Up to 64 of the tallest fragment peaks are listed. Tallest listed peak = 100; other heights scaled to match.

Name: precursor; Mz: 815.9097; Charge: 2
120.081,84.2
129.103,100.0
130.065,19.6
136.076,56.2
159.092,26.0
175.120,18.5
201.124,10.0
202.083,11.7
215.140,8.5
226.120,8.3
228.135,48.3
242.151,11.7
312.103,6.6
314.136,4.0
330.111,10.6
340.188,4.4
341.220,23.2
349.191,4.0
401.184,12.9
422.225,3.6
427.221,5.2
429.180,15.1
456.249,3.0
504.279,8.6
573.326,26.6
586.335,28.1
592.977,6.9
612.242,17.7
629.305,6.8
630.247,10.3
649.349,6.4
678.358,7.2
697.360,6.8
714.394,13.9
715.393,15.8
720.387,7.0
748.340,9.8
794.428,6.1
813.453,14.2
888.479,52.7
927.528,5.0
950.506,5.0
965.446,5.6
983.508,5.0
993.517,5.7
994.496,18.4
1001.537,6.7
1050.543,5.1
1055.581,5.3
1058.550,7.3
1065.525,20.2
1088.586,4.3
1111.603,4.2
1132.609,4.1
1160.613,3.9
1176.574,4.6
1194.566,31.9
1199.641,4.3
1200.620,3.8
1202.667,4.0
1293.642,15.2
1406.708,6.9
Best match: [Gln->pyro-Glu]-QSMVNSLPAFPTDIK (prob. 0.99)
Modified residues: cyclisation to pyroglutamate on the N-terminus; Explained intensity: 38%; Bonds covered: 7 of 14; Neutral mass: 1629.805 Da; Stretches of unproven order: Q1-M3, P8-A9, P11-K15
Labelled peaks: Imm-F = 120.081 | y1-H2O = 129.103 | b3-H2O = 312.103 | PTD internal = 314.136 | b3 = 330.111 | a4 = 401.184 | b4 = 429.180 | y5 = 573.326 | b6-H2O = 612.242 | b6 = 630.247 | y6 = 720.387 | y8 = 888.479 | y10 = 1088.586

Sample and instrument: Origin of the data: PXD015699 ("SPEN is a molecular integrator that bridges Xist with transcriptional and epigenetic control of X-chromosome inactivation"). The sample comes from Mus musculus. Recorded for this sample: material: nuclear extract; extract: GFP-trap immunoprecipitate. Digestion enzyme: trypsin. Peptides were fragmented with HCD and the spectra were recorded on Q Exactive HF-X.